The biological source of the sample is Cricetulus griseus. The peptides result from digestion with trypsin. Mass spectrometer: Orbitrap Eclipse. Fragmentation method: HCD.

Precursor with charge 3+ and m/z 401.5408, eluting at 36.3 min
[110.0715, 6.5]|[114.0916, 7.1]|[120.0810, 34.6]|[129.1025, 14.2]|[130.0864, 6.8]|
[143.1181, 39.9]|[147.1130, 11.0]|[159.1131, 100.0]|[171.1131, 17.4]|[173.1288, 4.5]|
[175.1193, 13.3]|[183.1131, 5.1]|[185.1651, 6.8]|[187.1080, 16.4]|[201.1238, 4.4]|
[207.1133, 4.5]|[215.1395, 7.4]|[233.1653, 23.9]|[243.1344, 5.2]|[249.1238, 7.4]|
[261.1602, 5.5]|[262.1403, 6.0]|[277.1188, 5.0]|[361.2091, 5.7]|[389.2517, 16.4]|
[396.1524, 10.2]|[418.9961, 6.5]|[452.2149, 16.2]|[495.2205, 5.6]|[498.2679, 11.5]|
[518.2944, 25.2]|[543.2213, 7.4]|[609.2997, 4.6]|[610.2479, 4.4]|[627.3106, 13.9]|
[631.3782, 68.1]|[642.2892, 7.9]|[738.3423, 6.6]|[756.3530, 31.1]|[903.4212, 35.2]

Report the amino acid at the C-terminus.
K, that is, lysine.

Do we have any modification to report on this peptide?
Nope.

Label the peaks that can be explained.
- y1 +K, 147.1130
- y2 +D, 262.1403
- y3 +V, 361.2091
- y4 +H, 498.2679
- y5 +E, 627.3106
- y6 +E, 756.3530
- y7 +F, 903.4212
- y7++, 452.2149
- b2 +SV, 187.1080
- y1-H2O, 129.1025
- y1-NH3, 130.0864
- y5-H2O, 609.2997
- y6-H2O, 738.3423
- a2, 159.1131
- int. IF-CO, 233.1653
- int. FE-CO, 249.1238
- int. IF, 261.1602
- int. FE, 277.1188
- int. EEH, 396.1524
- int. EEHV, 495.2205
- int. FEEH, 543.2213
- immonium H, 110.0715
- immonium F, 120.0810

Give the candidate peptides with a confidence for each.
  SVIFEEHVDK (confidence 99%)

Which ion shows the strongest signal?
m/z 159.1131 is assigned as a2, that is, the first 2 residues (SV), charge 1+, minus CO.

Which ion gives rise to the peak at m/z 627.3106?
Peak at m/z 627.3106, assigned y5: the last 5 residues (EHVDK), charge 1+.

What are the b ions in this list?
b2.

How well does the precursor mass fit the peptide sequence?
Error +2.2 ppm vs. calculated m/z 401.5399.